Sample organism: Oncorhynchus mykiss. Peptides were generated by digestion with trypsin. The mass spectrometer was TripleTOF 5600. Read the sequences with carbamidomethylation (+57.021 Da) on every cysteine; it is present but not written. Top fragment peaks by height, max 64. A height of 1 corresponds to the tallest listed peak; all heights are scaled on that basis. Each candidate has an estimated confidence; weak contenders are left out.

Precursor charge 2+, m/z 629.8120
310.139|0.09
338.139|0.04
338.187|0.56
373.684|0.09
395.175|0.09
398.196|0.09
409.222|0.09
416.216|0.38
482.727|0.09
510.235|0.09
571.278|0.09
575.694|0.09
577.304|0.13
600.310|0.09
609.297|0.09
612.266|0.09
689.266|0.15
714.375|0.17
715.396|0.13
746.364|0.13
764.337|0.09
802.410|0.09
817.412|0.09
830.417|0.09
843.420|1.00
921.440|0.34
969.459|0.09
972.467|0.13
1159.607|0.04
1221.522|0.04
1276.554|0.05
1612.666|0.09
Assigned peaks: 338.19 = y_2+ +YR, 510.24 = y_4+ +GD, 609.30 = y_5+ +V, 746.36 = y_6+ +H, 373.68 = y_6++, 843.42 = y_7+ +P, 972.47 = y_8+ +E, 416.22 = b_4+, 921.44 = b_9+, 398.20 = b_4-H2O+
Plausible peptides:
#1 ASKEPHVGDYR	very high, 99%
Precursor error: -0.6 ppm
Cleavages seen: 6 of 10
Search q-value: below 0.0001